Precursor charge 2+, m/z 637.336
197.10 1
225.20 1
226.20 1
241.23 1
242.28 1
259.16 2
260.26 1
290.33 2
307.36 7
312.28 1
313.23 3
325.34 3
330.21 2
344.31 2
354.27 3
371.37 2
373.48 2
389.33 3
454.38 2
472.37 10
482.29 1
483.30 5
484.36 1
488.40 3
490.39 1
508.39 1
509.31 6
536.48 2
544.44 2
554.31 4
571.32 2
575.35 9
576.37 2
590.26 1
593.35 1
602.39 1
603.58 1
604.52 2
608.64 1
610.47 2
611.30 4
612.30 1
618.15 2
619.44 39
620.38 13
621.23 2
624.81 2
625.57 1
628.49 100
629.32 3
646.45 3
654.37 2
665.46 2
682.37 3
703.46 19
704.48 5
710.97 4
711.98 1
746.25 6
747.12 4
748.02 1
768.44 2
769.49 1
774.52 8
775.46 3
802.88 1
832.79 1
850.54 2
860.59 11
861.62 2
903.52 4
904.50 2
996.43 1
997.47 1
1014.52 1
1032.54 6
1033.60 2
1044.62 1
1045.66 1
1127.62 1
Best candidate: QLEEAGASVELK
Certainty: firm
Also possible: none in contention
Formula: C54H92N14O21
Monoisotopic mass: 1272.6561 Da
Bonds covered: 8 of 11
Order not fixed by the main ion series: Q1-L2, E10-K12
Labelled peaks: 389.33 y3 +ELK, 488.40 y4 +V, 575.35 y5 +S, 646.45 y6 +A, 703.46 y7 +G, 774.52 y8 +A, 903.52 y9 +E, 1032.54 y10 +E, 571.32 b5, 354.27 b3-NH3, 483.30 b4-NH3, 554.31 b5-NH3, 611.30 b6-NH3, 682.37 b7-NH3, 472.37 a4, 628.49 precursor-H2O 2+, 484.36 b4-NH3 13C, 576.37 y5 13C, 612.30 b6-NH3 13C, 704.48 y7 13C, 775.46 y8 13C, 904.50 y9 13C, 1033.60 y10 13C

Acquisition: Species in the dataset: Bathymodiolus thermophilus and Bathymodiolus azoricus. Sample conditions: material: gill tissue. Proteins were digested with trypsin. The fragment scans are low resolution (about ±0.5 m/z).